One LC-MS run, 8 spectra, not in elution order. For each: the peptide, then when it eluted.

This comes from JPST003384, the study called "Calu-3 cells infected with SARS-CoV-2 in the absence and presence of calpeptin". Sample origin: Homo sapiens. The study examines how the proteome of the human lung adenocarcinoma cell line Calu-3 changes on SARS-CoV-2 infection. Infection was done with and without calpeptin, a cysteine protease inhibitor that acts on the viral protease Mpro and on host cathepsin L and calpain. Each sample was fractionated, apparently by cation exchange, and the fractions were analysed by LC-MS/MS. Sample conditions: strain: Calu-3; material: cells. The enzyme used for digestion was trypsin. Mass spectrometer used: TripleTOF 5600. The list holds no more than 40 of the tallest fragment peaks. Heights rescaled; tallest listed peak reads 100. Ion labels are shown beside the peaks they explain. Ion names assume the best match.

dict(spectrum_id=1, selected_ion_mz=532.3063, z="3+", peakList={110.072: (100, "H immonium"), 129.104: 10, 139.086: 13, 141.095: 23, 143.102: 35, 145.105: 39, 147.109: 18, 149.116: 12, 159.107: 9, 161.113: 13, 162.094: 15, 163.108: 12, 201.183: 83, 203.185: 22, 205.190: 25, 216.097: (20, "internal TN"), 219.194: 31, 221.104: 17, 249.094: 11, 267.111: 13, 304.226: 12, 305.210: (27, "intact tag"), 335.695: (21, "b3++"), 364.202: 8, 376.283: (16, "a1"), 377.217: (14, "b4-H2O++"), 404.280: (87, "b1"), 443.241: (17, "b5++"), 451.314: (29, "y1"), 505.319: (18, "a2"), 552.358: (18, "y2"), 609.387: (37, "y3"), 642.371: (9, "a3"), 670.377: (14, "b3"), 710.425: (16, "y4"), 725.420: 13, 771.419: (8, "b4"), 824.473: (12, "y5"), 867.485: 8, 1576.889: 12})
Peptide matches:
1. [iTRAQ8plex]-VEHTNTGTK[iTRAQ8plex] - 99%
RT: 20.9 min

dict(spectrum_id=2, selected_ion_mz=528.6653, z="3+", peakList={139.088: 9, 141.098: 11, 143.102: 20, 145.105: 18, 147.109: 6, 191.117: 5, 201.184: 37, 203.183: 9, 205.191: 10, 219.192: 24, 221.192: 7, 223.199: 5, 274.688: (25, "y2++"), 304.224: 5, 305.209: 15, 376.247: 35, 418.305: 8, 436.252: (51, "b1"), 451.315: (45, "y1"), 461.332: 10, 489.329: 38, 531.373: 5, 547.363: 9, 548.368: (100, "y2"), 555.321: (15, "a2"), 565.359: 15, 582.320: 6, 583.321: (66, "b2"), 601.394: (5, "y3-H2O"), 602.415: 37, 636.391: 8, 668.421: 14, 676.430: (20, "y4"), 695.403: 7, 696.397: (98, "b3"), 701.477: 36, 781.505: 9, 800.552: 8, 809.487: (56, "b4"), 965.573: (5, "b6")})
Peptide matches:
1. [iTRAQ8plex]-MFLLVGAPK[iTRAQ8plex] - 99%
RT: 52.4 min

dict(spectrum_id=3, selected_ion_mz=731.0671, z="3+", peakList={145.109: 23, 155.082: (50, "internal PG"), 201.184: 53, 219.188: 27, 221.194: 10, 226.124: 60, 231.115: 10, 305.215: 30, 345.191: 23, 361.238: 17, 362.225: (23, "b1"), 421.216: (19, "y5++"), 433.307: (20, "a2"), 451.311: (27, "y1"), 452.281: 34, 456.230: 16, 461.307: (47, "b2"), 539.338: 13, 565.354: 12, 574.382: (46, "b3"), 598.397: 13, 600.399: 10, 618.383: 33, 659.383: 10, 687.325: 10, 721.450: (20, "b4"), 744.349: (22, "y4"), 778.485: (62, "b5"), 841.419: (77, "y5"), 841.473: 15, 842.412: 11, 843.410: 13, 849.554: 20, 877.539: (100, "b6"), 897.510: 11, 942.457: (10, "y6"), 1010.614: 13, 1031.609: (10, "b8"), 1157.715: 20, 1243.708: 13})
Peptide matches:
1. [iTRAQ8plex]-GVLFGVPGAFTPGC[Methylthio]SK[iTRAQ8plex] - 99%
RT: 53.8 min

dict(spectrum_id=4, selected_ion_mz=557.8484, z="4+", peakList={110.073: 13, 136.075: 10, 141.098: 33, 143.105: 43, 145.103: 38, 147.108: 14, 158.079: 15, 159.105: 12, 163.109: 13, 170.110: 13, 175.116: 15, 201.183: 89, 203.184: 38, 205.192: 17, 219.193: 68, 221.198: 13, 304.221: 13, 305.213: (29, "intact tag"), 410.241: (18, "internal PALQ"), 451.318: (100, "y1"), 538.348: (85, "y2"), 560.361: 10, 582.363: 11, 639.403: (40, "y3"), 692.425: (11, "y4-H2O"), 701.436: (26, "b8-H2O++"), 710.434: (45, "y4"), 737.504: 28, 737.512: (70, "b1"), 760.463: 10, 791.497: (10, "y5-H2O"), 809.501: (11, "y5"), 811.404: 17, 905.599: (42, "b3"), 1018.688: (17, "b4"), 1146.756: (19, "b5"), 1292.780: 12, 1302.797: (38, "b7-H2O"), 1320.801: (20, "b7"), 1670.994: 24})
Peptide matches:
1. [iTRAQ8plex]-K[iTRAQ8plex]PALQSSVVATSK[iTRAQ8plex] - 99%
RT: 33.3 min

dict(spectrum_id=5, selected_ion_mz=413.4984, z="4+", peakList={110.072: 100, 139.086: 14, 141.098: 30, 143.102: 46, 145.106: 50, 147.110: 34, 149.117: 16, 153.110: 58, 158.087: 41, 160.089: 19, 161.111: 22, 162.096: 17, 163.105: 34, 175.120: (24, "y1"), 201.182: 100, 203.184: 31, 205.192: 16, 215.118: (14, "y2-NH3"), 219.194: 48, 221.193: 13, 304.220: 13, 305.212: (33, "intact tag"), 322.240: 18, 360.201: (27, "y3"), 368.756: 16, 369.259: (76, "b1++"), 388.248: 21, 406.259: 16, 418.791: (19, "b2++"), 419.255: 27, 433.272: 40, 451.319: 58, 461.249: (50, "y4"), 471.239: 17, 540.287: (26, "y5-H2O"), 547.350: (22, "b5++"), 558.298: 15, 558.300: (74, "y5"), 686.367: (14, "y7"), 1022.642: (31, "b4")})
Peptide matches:
1. [iTRAQ8plex]-K[iTRAQ8plex]VEGAPTQGR - 99%
RT: 23.1 min

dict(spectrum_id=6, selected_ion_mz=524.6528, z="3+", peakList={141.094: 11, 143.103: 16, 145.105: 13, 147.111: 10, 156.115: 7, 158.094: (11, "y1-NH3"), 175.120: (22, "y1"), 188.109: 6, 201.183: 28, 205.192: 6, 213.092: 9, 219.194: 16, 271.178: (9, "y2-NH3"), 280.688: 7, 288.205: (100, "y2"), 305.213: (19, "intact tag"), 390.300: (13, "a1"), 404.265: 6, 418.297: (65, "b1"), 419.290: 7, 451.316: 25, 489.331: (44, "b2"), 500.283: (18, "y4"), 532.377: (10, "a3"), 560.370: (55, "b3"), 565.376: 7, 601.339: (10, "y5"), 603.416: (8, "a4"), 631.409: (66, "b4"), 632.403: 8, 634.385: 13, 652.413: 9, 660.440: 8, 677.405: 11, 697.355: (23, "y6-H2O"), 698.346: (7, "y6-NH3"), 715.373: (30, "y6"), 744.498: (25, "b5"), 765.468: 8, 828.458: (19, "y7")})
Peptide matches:
1. [iTRAQ8plex]-IAAAILNTPDLR - 99%
RT: 53.0 min

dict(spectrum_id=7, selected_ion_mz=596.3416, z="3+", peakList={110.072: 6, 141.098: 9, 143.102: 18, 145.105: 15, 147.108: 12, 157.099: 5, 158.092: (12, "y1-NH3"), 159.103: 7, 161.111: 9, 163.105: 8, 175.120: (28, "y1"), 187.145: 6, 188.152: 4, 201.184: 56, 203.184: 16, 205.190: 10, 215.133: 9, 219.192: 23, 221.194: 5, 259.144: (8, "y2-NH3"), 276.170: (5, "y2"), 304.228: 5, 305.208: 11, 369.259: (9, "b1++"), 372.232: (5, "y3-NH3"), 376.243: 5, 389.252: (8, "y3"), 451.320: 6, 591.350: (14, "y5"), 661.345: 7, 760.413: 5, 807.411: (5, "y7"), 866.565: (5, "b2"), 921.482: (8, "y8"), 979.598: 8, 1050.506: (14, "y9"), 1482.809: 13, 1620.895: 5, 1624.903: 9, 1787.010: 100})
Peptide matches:
1. [iTRAQ8plex]-K[iTRAQ8plex]ENSETTLTR - 99%
RT: 24.2 min

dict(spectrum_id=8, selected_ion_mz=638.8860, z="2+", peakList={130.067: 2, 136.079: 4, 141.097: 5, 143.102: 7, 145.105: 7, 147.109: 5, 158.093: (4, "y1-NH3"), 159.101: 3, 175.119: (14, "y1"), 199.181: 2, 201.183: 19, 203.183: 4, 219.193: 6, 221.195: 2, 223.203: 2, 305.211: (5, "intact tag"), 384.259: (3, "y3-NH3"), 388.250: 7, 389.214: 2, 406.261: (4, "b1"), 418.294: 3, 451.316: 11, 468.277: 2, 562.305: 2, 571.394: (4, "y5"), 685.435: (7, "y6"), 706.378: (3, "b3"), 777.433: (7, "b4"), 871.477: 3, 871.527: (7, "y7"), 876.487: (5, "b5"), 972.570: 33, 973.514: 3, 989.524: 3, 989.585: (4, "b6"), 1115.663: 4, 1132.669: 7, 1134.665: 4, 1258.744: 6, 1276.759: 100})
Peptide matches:
1. [iTRAQ8plex]-TWNAVLLR - 99%
RT: 44.2 min